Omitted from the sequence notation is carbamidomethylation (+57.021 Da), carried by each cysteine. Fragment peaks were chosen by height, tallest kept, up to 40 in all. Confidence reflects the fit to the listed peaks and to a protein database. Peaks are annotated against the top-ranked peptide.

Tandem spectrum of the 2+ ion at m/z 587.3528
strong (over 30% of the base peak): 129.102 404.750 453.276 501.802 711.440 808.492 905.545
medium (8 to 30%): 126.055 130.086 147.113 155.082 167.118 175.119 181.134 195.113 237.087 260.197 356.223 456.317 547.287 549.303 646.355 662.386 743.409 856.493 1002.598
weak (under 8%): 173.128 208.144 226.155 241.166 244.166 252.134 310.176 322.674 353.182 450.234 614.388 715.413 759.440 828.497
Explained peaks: 147.11 (y1 +K) | 260.20 (y2 +I) | 456.32 (y4 +PV) | 614.39 (y6 +SA) | 711.44 (y7 +P) | 356.22 (y7++) | 808.49 (y8 +P) | 404.75 (y8++) | 905.55 (y9 +P) | 453.28 (y9++) | 1002.60 (y10 +P) | 501.80 (y10++) | 129.10 (y1-H2O) | 130.09 (y1-NH3) | 252.13 (b2-NH3) | 241.17 (a2) | 167.12 (int PP-CO) | 195.11 (int PP) | 353.18 (int PPSA) | 450.23 (int PPPSA) | 547.29 (int PPPPSA) | 549.30 (int PPSAPV)
Match: (+43.01)-KPPPPSAPVIK
How sure: firm, 99%
Formula: C55H92N14O14; Calculated mass: 1172.6917 Da; Mass error: -0.6 ppm; Bonds covered: 8 of 10; Observed mass: 1172.691 Da

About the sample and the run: The sample was obtained from Homo sapiens. Conditions of this sample: clinical group: histologically normal; time: adult; material: CD4+ T cells; extract: basic reversed-phase peptide fractionation; method: basic reversed-phase fractionation, LTQ Orbitrap Elite; fraction: 15. The peptides result from digestion with trypsin. Frag. method: HCD.